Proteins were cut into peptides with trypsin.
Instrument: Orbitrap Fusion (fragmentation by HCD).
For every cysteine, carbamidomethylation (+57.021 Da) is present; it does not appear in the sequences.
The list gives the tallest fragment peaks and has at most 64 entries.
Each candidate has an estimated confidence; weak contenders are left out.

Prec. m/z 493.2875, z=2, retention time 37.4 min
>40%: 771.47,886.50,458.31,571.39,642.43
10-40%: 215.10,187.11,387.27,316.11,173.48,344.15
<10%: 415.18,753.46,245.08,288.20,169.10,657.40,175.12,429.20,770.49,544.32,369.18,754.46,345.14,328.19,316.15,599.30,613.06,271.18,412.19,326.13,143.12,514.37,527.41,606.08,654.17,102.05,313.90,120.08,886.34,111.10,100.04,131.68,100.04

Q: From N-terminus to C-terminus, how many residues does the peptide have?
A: Peptide length = 9 residues.

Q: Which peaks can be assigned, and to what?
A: 175.12: y(1); 288.20: y(2); 387.27: y(3); 458.31: y(4); 571.39: y(5); 642.43: y(6); 771.47: y(7); 886.50: y(8); 215.10: b(2); 344.15: b(3); 415.18: b(4); 599.30: b(6); 271.18: y(2)-NH3; 753.46: y(7)-H2O; 326.13: b(3)-H2O; 187.11: a(2); 316.15: a(3); 245.08: internal DE; 316.11: internal DEA; 429.20: internal DEAL; 102.05: imm(E)

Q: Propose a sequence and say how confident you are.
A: VDEALAVLR, high

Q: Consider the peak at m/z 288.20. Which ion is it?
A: The peak at m/z 288.20 is the ion y(2), which here means the last 2 residues (LR), charge 1+.